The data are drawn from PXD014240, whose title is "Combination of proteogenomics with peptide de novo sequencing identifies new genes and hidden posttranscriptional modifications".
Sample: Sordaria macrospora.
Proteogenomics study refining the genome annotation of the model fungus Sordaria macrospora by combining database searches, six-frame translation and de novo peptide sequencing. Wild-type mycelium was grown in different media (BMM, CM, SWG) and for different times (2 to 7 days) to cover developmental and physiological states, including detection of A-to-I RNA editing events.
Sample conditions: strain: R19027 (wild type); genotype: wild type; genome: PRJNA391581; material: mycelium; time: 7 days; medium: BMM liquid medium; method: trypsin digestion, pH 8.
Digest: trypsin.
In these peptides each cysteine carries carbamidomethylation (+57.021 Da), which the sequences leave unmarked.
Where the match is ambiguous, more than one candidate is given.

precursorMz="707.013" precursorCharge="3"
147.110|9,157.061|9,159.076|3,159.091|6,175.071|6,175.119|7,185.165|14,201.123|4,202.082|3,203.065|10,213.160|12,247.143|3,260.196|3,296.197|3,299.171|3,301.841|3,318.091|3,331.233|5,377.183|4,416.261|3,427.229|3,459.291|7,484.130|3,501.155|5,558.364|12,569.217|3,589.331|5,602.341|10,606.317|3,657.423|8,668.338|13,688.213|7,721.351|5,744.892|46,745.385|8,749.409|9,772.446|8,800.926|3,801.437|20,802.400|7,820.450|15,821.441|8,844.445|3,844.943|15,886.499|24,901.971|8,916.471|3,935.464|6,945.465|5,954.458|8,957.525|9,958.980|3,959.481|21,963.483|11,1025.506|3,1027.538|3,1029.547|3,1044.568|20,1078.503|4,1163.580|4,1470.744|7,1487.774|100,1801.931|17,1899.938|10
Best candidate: SDDNSIPARDIDAFWLQR
Certainty: 99%
Mods: none
Formula: C92H139N27O31
Taxon: Sordaria macrospora
Fragment ions:
1487.774  y12
1801.931  y15
820.450  y6
668.338  int. PARDID
203.065  b2
1899.938  y16-NH3
602.341  y4
749.409  y5
1470.744  y12-NH3
175.119  y1
175.071  a2
159.091  imm(W)
935.464  y7
501.155  b5-H2O
1163.580  y9
958.980  y16++
800.926  y13++
844.445  y14++
318.091  b3
416.261  y3
Probably co-isolated: VIVNYATSDISANDVVQAIK/3 at m/z 707.38, with b2 213.160, y2 260.196, y3 331.233, y4 459.291, b5 589.331, y6 657.423, y8 886.499, y10 1044.568